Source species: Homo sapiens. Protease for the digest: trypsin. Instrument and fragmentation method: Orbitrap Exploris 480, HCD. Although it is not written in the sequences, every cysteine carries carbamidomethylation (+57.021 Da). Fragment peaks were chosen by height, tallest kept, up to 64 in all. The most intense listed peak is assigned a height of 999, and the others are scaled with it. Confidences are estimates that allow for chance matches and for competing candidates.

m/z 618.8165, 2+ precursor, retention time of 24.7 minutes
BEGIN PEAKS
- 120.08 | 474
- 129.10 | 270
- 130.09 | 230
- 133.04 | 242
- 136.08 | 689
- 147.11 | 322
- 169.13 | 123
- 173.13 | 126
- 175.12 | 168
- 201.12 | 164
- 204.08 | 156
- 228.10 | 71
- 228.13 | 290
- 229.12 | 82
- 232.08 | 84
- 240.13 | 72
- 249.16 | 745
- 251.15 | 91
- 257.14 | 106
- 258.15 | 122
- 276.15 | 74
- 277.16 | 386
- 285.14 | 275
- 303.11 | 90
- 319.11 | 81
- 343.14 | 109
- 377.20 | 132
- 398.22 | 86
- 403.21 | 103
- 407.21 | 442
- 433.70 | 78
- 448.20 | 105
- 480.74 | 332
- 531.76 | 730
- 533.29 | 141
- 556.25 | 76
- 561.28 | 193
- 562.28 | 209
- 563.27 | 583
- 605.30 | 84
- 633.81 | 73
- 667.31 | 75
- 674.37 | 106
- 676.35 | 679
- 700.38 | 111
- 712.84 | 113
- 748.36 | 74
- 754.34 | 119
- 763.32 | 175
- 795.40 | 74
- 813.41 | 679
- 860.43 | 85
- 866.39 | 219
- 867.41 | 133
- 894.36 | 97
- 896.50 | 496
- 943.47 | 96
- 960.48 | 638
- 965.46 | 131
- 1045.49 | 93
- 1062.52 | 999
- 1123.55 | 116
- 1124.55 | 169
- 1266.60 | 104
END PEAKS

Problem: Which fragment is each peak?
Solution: 120.08 [imm. F], 129.10 [y1-H2O], 130.09 [y1-NH3], 136.08 [imm. Y], 147.11 [y1], 249.16 [a2], 251.15 [internal-HI], 257.14 [internal-FH-CO], 258.15 [y2-H2O], 276.15 [y2], 277.16 [b2], 285.14 [internal-FH], 377.20 [y3], 398.22 [internal-FHI], 407.21 [y7++], 448.20 [internal-YFH], 480.74 [y8++], 533.29 [a4], 561.28 [b4], 562.28 [y9++], 563.27 [y5], 674.37 [b5], 676.35 [y6], 795.40 [y7-H2O], 813.41 [y7], 860.43 [b7], 943.47 [b8-H2O], 960.48 [y8], 1123.55 [y9]

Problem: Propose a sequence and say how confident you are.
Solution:
1. LYFHIGETEK (0.99)

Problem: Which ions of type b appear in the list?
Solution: b2, b4, b5 and b7.